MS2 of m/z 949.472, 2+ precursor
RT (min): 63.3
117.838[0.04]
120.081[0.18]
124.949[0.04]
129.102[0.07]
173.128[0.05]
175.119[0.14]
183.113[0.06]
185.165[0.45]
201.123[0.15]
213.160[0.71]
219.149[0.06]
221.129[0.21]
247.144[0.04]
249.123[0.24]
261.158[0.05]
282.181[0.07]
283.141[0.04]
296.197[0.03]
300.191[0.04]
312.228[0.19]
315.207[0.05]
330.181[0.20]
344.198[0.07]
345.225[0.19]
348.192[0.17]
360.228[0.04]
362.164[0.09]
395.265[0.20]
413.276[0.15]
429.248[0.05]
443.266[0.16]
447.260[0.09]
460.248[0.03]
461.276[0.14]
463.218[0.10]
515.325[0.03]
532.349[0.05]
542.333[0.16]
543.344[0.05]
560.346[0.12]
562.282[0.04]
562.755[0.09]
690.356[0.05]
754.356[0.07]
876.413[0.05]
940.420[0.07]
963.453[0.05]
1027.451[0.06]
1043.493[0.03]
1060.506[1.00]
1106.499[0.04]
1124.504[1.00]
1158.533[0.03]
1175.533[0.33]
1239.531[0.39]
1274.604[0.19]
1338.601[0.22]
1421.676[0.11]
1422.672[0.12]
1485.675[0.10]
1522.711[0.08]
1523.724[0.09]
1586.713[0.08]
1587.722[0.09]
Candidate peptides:
#1 LVVTFVDPSGEFM(ox)DAVR (high, 99%)
Modifications: oxidation on M13
Monoisotopic mass: 1896.9292 Da
Share of listed intensity explained: 88%
Cleavages seen: 12 of 16
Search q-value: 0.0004
Order not fixed by the main ion series: L1-V2, G10-E11, F12-M13, A15-V16
Labelled peaks:
imm. F 120.081
internal VT-CO 173.128
y(1)+ 175.119
internal VT-H2O 183.113
a(2)+ 185.165
internal VT 201.123
b(2)+ 213.160
internal FV-CO 219.149
internal TF-CO 221.129
internal FV 247.144
internal TF 249.123
internal VVT-H2O 282.181
internal VVT 300.191
b(3)+ 312.228
internal VTF-H2O 330.181
y(3)+ 345.225
internal VTF 348.192
b(4)-H2O+ 395.265
b(4)+ 413.276
internal VVTF 447.260
y(4)+ 460.248
internal TFVD 463.218
a(5)+ 532.349
b(5)-H2O+ 542.333
b(5)+ 560.346
y(10)++ 562.755
y(6)-CH4SO+ 690.356
y(6)+ 754.356
y(8)+ 940.420
y(9)-CH4SO+ 963.453
y(9)+ 1027.451
y(10)-CH4SO+ 1060.506
y(10)-H2O+ 1106.499
y(10)+ 1124.504
y(11)-CH4SO+ 1175.533
y(11)+ 1239.531
y(12)-CH4SO+ 1274.604
y(12)+ 1338.601
y(13)-CH4SO+ 1421.676
y(13)-CH4SO+ M+1 1422.672
y(13)+ 1485.675
y(14)-CH4SO+ 1522.711
y(14)-CH4SO+ M+1 1523.724
y(14)+ 1586.713
y(14)+ M+1 1587.722

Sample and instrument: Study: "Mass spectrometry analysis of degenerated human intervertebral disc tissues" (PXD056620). The sample comes from Homo sapiens. Recorded for this sample: material: intervertebral disc; clinical group: degenerative disc disease. Enzyme: trypsin. Mass spectrometer: Q Exactive HF. Fragmentation method: HCD.